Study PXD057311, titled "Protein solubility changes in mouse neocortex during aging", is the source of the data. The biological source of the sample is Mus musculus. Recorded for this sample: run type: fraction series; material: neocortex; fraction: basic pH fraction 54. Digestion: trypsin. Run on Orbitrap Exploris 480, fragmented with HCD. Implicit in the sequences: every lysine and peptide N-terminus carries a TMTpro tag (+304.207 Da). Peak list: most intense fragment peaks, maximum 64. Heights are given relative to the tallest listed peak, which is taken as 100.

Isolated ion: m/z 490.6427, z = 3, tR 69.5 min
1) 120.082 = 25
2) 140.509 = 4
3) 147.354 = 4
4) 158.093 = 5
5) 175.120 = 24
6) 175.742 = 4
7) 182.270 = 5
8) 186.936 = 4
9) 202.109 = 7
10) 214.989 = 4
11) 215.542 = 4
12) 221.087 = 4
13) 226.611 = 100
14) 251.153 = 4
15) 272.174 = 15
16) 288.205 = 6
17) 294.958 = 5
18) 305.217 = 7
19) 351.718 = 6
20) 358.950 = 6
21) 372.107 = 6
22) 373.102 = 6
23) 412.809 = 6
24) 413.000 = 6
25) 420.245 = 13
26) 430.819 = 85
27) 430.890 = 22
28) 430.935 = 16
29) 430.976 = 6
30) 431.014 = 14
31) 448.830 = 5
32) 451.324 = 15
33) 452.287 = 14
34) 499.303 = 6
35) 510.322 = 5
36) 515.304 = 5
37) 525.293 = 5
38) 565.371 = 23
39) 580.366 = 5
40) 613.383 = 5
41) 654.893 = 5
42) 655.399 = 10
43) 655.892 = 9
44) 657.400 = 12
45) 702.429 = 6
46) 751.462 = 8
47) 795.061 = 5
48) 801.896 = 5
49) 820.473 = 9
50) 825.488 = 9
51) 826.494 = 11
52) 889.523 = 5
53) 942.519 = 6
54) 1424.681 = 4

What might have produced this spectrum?
FLHLLNRPR - almost certain, 99%

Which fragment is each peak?
175.12: y1; 272.17: y2; 655.40: y5; 452.29: b1; 565.37: b2; 702.43: b3; 351.72: b3^2; 158.09: y1-NH3; 525.29: y4-NH3; 751.46: y6-NH3; 120.08: imm F; 305.22: cleaved tag

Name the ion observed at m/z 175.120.
m/z 175.120 is labelled y1, which refers to the last residue (R), charge 1+.

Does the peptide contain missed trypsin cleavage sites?
Missed sites: 0.

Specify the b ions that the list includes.
b1, b2 and b3.